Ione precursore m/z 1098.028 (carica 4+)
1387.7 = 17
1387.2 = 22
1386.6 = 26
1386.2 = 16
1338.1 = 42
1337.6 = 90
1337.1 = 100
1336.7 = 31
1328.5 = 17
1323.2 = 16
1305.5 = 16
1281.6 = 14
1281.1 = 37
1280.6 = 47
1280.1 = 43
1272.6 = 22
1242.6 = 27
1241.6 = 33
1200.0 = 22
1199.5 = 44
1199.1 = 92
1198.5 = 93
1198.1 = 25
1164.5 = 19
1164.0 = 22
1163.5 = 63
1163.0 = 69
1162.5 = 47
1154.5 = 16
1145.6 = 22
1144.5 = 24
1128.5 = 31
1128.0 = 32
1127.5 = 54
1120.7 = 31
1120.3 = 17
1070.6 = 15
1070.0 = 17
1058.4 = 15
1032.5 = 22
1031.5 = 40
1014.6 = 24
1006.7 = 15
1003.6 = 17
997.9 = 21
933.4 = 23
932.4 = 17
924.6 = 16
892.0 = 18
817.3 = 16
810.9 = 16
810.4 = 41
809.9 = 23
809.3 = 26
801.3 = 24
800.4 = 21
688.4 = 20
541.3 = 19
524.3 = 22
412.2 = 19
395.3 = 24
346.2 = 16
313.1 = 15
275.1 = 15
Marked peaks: 275.1 y2 +QK, 1241.6 y11, 1070.0 y19^2, 1127.5 y20^2 +D, 1163.0 y21^2 +A, 1198.5 y22^2 +A, 1280.1 y23^2 +Y, 1337.1 y24^2 +N, 1386.6 y25^2 +V, 1120.3 y31^3, 313.1 b3 +QAL, 412.2 b4 +V, 541.3 b5 +E, 688.4 b6 +F, 817.3 b7 +E, 932.4 b8 +D, 1031.5 b9 +V, 1272.6 b12 +LGA, 395.3 b4-NH3, 524.3 b5-NH3, 800.4 b7-NH3, 1014.6 b9-NH3, 809.3 y7-H2O or b15^2, 810.4 y15^2 or y7-NH3, 892.0 y16^2 or y24^3, 1144.5 y10 or b10, 1032.5 b9 13C, 1242.6 y11 13C
Assignment: QALVEFEDVLGAC(cam)NAVNYAADN(deam)QIYIAGHPAFVNYSTSQK, about even; else QALVEFEDVLGAC(cam)NAVNYAADNQIYIAGHPAFVN(deam)YSTSQK, less likely; else QALVEFEDVLGAC(cam)NAVNYAADNQ(deam)IYIAGHPAFVNYSTSQK, less likely; else QALVEFEDVLGAC(cam)NAVNYAADNQIYIAGHPAFVNYSTSQK selected as M+1, less likely
Source protein: Heterogeneous nuclear ribonucleoprotein L (HNRNPL, P14866); Precursor neutral mass: 4388.083 Da

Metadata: Taxonomy: Homo sapiens. Proteins were proteolysed with trypsin. MS/MS on Orbitrap Fusion Lumos, fragmentation by HCD. Low-resolution MS/MS; allow 0.5 m/z on fragment masses.